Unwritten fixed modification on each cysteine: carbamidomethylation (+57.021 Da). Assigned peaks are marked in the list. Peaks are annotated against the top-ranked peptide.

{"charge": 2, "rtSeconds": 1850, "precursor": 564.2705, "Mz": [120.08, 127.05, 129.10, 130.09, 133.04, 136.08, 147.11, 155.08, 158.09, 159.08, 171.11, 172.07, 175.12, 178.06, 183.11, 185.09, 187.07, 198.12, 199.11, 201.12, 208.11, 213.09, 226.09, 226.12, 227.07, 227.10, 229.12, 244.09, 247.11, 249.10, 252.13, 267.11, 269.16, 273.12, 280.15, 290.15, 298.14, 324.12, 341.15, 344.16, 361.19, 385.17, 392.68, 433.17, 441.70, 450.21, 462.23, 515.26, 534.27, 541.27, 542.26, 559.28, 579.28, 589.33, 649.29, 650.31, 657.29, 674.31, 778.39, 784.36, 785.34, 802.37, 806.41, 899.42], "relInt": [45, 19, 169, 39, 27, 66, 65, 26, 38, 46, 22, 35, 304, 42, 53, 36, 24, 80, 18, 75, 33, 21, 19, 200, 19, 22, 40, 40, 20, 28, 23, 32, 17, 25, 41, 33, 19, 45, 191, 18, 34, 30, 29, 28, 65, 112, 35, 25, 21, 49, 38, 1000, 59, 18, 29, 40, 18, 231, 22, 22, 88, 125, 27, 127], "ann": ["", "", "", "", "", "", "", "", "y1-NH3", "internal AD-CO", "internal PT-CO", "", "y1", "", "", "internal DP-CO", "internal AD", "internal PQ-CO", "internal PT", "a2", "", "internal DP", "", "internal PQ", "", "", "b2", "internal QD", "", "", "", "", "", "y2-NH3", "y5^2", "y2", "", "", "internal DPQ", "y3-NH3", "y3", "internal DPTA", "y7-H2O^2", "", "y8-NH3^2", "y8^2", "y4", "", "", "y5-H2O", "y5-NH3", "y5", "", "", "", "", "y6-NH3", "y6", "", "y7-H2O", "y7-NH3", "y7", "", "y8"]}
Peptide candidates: {"IDPQDPTADR": "99%"}
Chemical formula: C46H74N14O19 | Backbone bonds with an ion: 8 of 9 | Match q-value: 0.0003 | Protein: Uncharacterized protein (TDE_1848, Q73LL4) | Position in protein: 216-225 | Precursor neutral mass: 1126.526 Da

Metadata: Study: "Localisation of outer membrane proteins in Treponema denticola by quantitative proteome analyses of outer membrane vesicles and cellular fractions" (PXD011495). The sample comes from Treponema denticola ATCC 35405. Experimental condition: strain: ATCC 35405. The proteins underwent trypsin digestion. Peptides were fragmented with HCD and the spectra were recorded on Q Exactive.